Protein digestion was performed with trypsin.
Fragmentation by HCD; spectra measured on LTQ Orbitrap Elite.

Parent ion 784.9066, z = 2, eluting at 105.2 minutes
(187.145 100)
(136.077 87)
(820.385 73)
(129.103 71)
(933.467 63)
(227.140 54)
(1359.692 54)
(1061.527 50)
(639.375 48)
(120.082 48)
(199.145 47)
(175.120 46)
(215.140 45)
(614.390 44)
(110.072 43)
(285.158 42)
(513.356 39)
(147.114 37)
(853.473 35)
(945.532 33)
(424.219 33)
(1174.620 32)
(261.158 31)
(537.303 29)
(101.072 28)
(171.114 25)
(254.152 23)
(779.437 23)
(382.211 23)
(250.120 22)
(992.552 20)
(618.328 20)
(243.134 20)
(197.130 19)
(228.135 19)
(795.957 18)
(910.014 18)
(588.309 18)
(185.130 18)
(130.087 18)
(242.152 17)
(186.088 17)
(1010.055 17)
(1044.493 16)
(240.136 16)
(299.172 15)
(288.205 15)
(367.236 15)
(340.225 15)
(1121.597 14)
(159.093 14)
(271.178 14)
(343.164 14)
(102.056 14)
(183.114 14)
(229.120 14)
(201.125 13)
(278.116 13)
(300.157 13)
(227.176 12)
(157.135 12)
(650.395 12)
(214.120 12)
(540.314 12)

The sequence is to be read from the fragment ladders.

Precursor: m/z 784.9066; charge: 2+; neutral mass: 1567.799 Da.

The y series is read from the C-terminus and starts from water plus a proton (19.018):
y1 147.114: +128.096 = K
y2 261.158: +114.044 = N
y3 424.219: +163.061 = Y
y4 537.303: +113.084 = L/I
y5 650.395: +113.092 = L/I
y6 779.437: +129.042 = E
y8 992.552: +213.115 = perhaps G + R, or N + V (order unknown)
y9 1121.597: +129.045 = E
Taking the last y ion from MH+ leaves 447.21 = an open gap

b-ion series, N-terminus onward, starting at 1.007 (a proton):
b2 171.114: +170.107 = perhaps A + V, or G + L/I (order unknown)
b3 285.158: +114.044 = N

Joining the ladders at b 285.158 and y 1121.597: 163.06 = Y

That gives [170.107]NYE[213.115]ELLYNK; these steps do not settle the rest. Leu and Ile weigh the same, so both are written L.

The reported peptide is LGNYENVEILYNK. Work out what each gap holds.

- LG: calculated 170.106, observed 170.107
- NV: calculated 213.111, observed 213.115
Total: 1567.788 Da calculated, 1567.799 Da from the precursor.

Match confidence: high
Interpreted peaks:
| m/z | ion |
|---|---|
| 102.056 | immonium E |
| 129.103 | y1-H2O |
| 130.087 | y1-NH3 |
| 136.077 | immonium Y |
| 147.114 | y1 |
| 171.114 | b2 |
| 261.158 | y2 |
| 285.158 | b3 |
| 424.219 | y3 |
| 537.303 | y4 |
| 650.395 | y5 |
| 779.437 | y6 |
| 992.552 | y8 |
| 1121.597 | y9 |